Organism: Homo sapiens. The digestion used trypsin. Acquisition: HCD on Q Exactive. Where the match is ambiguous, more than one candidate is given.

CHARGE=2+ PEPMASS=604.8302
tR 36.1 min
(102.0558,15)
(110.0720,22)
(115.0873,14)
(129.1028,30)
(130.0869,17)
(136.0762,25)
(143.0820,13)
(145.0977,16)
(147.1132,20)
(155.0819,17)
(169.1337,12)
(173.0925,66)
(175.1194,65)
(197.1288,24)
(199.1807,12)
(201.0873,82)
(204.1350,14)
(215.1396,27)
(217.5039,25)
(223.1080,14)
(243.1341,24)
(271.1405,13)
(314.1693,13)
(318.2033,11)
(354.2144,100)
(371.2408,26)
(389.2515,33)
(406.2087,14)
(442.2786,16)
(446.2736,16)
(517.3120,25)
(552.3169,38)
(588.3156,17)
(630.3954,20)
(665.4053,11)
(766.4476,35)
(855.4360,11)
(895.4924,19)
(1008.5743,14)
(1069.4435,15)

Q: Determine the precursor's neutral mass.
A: Using (m/z − 1.00728) × 2, the mass is 1207.646 Da.

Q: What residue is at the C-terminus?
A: K (lysine).

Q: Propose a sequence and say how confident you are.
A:
#1 AELETLYK[+114.0429]K (secure)

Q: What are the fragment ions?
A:
- b2, 201.0873
- a2, 173.0925
- y3, 552.3169
- y5, 766.4476
- y2, 389.2515
- y1-H2O, 129.1028
- y2-H2O, 371.2408
- immonium Y, 136.0762
- y1, 147.1132
- y6, 895.4924
- y1-NH3, 130.0869
- immonium E, 102.0558
- y7, 1008.5743
- b3, 314.1693
- y4, 665.4053